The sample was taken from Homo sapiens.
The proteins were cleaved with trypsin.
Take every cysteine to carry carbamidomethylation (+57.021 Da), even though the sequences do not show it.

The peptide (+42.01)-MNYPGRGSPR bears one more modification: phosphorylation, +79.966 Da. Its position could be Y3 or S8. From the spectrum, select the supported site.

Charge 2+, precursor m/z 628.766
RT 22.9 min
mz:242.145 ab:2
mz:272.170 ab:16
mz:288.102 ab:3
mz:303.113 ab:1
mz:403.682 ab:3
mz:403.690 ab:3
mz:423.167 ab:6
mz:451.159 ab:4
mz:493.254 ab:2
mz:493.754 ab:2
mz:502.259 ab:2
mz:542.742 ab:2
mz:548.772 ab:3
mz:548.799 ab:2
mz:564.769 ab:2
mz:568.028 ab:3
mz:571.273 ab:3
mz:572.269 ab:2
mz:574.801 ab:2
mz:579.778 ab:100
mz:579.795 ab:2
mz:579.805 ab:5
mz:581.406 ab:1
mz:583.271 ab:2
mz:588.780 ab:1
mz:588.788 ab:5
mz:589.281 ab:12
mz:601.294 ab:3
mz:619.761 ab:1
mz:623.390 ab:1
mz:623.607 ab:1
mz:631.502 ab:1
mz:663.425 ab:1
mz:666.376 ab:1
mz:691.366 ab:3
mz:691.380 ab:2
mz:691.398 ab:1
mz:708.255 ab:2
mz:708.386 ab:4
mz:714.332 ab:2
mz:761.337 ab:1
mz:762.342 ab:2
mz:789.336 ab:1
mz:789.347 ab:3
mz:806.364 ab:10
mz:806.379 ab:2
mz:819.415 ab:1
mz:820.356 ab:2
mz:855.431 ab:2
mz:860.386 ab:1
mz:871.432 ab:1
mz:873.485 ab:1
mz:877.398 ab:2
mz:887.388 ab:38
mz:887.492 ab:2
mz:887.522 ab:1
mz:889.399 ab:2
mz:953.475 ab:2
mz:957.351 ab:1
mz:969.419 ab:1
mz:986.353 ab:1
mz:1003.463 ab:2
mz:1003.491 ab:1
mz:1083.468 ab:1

S8, not Y3, is consistent with y(7)²⁺ at 403.690, b(3) at 451.159 and y(7) at 806.364. Answer: S8 ((+42.01)-MNYPGRGS(+79.97)PR).

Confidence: 0.99
Explained peaks: 579.778 (precursor-H3PO4²⁺); 887.388 (b(8)-H3PO4); 272.170 (y(2)); 806.364 (y(7)); 423.167 (a(3)); 451.159 (b(3)); 708.386 (y(7)-H3PO4); 288.102 (b(2)); 403.690 (y(7)²⁺); 493.254 (y(9)-H3PO4²⁺); 619.761 (precursor-H2O²⁺); 969.419 (y(8)); 761.337 (b(6)); 789.336 (y(7)-NH3); 1083.468 (y(9))